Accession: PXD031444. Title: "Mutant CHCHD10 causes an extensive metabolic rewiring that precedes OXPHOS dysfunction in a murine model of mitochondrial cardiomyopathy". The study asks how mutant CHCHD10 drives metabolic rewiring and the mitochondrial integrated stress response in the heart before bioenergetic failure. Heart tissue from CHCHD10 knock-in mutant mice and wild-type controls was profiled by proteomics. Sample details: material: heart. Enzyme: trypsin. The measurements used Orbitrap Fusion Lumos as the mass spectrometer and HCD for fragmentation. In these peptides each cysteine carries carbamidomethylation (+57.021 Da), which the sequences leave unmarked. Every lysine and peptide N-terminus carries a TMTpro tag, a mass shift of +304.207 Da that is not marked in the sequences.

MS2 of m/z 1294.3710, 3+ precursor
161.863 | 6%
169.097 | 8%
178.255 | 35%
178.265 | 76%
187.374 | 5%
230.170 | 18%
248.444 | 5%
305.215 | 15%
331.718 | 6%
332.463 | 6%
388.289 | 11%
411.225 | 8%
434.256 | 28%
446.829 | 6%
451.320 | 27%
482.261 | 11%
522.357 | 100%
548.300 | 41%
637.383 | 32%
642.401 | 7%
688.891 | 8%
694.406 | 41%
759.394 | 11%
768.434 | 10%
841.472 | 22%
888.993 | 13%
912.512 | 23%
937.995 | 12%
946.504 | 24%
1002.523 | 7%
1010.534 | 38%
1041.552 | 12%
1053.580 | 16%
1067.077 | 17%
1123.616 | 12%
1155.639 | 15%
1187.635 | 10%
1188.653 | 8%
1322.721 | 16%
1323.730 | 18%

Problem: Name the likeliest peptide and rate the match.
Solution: ENPNANKGTLEDQIIQANPALEAFGN[+0.9840]AK
Posterior probability: 99%

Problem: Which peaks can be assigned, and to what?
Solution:
y1	451.320
y2	522.357
y3	637.383
y4	694.406
y5	841.472
y6	912.512
y7	1041.552
y10	1322.721
b1	434.256
b2	548.300
b4	759.394
b7²⁺	688.891
b11²⁺	888.993
b12²⁺	946.504
b13²⁺	1010.534
b14²⁺	1067.077
b15²⁺	1123.616
b16²⁺	1187.635
b12-NH3²⁺	937.995
int PA	169.097
int PALE	411.225
int PALEA	482.261
tag ion	305.215
y10+i	1323.730

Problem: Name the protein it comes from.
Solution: Myosin-6 (Myh6, Q02566), residues 208 to 235.